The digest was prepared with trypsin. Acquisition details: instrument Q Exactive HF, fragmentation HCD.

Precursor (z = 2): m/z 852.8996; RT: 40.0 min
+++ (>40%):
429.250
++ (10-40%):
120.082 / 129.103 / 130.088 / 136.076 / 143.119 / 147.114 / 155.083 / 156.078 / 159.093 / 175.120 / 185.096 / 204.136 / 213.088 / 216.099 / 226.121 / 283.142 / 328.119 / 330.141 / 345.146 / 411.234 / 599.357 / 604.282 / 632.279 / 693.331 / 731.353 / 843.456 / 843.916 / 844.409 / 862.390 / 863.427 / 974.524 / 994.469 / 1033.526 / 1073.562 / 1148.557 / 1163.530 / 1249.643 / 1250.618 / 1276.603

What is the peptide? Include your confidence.
DPDQTDGLGLSYLSSH
Match probability: 0.99

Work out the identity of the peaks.
Y immonium: 136.08
y1: 156.08
a2: 185.10
b2: 213.09
b3: 328.12
y3: 330.14
y6: 693.33
y8: 863.43
y10: 1033.53
y11: 1148.56

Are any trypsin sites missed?
Missed cleavages: none.

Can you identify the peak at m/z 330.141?
It is y3 at m/z 330.141: the last 3 residues (SSH), charge 1+.